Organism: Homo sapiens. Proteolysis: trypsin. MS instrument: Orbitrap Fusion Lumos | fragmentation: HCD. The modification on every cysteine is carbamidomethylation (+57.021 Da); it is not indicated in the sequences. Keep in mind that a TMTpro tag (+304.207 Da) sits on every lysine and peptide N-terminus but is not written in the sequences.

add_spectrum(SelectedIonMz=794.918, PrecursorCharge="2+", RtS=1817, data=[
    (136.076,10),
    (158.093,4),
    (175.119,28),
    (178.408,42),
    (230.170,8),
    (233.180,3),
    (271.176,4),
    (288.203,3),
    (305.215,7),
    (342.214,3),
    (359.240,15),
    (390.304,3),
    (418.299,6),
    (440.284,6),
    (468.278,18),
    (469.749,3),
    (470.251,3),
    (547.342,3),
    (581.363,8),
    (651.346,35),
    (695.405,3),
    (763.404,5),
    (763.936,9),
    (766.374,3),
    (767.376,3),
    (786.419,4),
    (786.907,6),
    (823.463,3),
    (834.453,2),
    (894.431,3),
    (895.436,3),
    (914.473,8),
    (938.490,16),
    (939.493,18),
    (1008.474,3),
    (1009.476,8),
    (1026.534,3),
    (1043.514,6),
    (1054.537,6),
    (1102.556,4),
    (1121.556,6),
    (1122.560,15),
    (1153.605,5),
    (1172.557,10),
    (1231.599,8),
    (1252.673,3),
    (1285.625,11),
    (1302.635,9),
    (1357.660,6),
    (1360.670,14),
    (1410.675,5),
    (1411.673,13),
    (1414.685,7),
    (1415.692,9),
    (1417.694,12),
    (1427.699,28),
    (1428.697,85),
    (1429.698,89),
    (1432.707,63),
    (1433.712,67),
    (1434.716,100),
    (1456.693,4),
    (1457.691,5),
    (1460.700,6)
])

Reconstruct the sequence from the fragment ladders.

Precursor m/z 794.918, charge 2+, neutral mass 1587.821 Da.

y ladder from the C-terminus, baseline water + proton = 19.018:
y1 175.119: +156.101 = R
y2 288.203: +113.084 = L/I
y3 359.240: +71.037 = A
y5 651.346: +292.106 = possibly E + Y
y6 766.374: +115.028 = D
y7 894.431: +128.057 = Q
y8 1008.474: +114.043 = N
y9 1121.556: +113.082 = L/I
From the last y ion up to MH+: 467.27 = Y with the terminal +304.21

b ions, from the N-terminus, starting at a proton (1.007):
b1 468.278: +467.271 = Y with the terminal +304.21
b2 581.363: +113.085 = L/I
b3 695.405: +114.042 = N
b4 823.463: +128.058 = Q
b5 938.490: +115.027 = D

From these steps alone: YLNQD{292.106}ALR. Leu and Ile weigh the same, so both are written L.

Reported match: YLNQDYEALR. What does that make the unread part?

292.106: YE, 292.106 by calculation
The peptide's calculated mass is 1587.822 Da.

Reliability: high
Fragment assignments: 136.076 is imm(Y), 158.093 is y(1)-17, 175.119 is y(1), 271.176 is y(2)-17, 288.203 is y(2), 305.215 is tag ion, 342.214 is y(3)-17, 359.240 is y(3), 440.284 is a(1), 468.278 is b(1), 581.363 is b(2), 651.346 is y(5), 695.405 is b(3), 766.374 is y(6), 823.463 is b(4), 894.431 is y(7), 895.436 is y(7) M+1, 938.490 is b(5), 939.493 is b(5) M+1, 1008.474 is y(8), 1121.556 is y(9)
Looks chimeric with: IEEGTYGVVYR (2+), giving 547.342 is b(2), 834.453 is b(5), 914.473 is y(8), 1043.514 is y(9), 1054.537 is b(7), 1153.605 is b(8), 1172.557 is y(10), 1252.673 is b(9)